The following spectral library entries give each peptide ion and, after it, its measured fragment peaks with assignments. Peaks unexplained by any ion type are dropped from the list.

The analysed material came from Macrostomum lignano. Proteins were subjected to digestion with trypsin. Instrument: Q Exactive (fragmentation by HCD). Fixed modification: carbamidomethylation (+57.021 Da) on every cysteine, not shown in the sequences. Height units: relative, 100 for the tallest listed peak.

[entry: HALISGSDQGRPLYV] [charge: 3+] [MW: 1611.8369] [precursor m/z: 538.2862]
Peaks
110.072  67% (imm H)
118.087  29% (y1+)
136.076  100% (imm Y)
157.134  7% (internal AL-CO)
181.109  26% (a2+)
183.149  8% (internal PL-CO)
185.128  6% (internal AL)
209.104  71% (b2+)
211.144  6% (internal PL)
214.130  3% (internal GR)
252.648  3% (b5-H2O++)
281.149  13% (y2+)
304.177  35% (b3-H2O+)
322.187  31% (b3+)
342.188  4% (internal QGR)
407.276  6% (a4+)
435.271  13% (b4+)
504.294  3% (b5-H2O+)
522.301  4% (b5+)
561.784  5% (b11++)
579.321  4% (b6+)
648.345  6% (b7-H2O+)
657.846  5% (b13-H2O++)
666.850  7% (b13++)
687.391  4% (y6-NH3+)
704.410  20% (y6+)
763.374  7% (b8-H2O+)
832.463  4% (y7+)
Posterior probability: 99%

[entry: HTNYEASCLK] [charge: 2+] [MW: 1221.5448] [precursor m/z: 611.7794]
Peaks
102.055  6% (imm E)
110.072  100% (imm H)
129.103  40% (y1-H2O+)
130.086  22% (y1-NH3+)
133.043  12% (imm C(cam))
136.076  17% (imm Y)
147.113  23% (y1+)
201.087  3% (internal EA)
211.119  5% (a2+)
239.114  19% (b2+)
248.070  4% (internal SC)
250.118  3% (internal NY-CO)
260.196  7% (y2+)
278.113  3% (internal NY)
314.132  3% (b5-H2O++)
323.133  2% (b5++)
420.228  11% (y3+)
507.260  6% (y4+)
578.295  6% (y5+)
602.772  10% (prec-H2O++)
627.249  3% (b5-H2O+)
707.336  2% (y6+)
716.296  3% (b6+)
785.316  3% (b7-H2O+)
870.400  4% (y7+)
984.440  6% (y8+)
1085.490  4% (y9+)
Posterior probability: 99%

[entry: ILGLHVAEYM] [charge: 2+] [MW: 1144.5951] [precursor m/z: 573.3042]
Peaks
102.055  5% (imm E)
104.053  20% (imm M)
110.072  27% (imm H)
136.076  100% (imm Y)
150.059  48% (y1+)
199.181  32% (a2+)
209.140  8% (internal HV-CO)
227.175  7% (b2+)
237.135  11% (internal HV)
251.149  5% (internal LH)
284.196  4% (b3+)
300.154  4% (internal VAE)
308.172  28% (internal GLH)
313.122  11% (y2+)
407.241  11% (internal GLHV)
421.255  7% (internal LGLH)
437.213  5% (internal HVAE)
506.344  7% (a5+)
534.340  12% (b5+)
605.415  4% (a6+)
633.407  7% (b6+)
704.443  4% (b7+)
833.489  9% (b8+)
Posterior probability: 98%